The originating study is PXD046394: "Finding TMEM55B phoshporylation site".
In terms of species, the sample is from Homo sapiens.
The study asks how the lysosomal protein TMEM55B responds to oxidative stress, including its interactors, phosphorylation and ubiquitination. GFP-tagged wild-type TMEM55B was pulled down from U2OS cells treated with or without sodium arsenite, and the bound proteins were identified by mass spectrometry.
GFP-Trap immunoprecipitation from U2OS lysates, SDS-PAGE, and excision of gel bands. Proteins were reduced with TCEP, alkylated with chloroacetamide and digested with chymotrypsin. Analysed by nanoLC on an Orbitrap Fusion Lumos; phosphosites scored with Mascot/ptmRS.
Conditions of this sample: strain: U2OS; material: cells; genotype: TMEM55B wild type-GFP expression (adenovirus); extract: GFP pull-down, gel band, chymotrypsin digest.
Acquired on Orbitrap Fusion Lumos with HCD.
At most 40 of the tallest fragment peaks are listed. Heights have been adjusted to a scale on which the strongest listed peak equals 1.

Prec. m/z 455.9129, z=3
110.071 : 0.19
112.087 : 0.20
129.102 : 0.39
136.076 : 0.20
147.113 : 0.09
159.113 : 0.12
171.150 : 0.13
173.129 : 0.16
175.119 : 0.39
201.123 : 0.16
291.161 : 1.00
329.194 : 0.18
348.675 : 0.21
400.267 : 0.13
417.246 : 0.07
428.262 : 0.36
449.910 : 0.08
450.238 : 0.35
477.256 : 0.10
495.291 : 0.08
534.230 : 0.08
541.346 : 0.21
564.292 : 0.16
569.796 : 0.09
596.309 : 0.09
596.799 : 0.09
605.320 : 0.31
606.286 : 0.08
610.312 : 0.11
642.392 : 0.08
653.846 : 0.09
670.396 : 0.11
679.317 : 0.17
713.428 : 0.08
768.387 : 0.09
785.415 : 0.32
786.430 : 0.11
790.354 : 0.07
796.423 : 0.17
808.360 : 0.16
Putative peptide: RATVLEDSYRR
P(correct): 99%
Other contenders: none found
Elemental formula: C57H96N20O19
Calculated monoisotopic mass: 1364.7161 Da
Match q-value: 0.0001
From protein: E3 ubiquitin-protein ligase NEDD4 (NEDD4, P46934)
Species: Homo sapiens
Precursor neutral mass: 1364.717 Da
Order taken from the database: S8-R10
Fragment matches:
* 112.087 = Imm-R-NH3
* 136.076 = Imm-Y
* 173.129 = internal TV-CO
* 175.119 = y1
* 201.123 = internal TV
* 291.161 = y4++
* 329.194 = b3
* 348.675 = y5++
* 400.267 = a4
* 428.262 = b4
* 449.910 = precursor-H2O+++
* 450.238 = precursor-NH3+++
* 477.256 = y3-NH3
* 541.346 = b5
* 564.292 = y4-NH3
* 569.796 = y9++
* 596.309 = b10++
* 596.799 = y10-NH3++
* 605.320 = y10++
* 679.317 = y5-NH3
* 768.387 = b7-NH3
* 785.415 = b7
* 808.360 = y6-NH3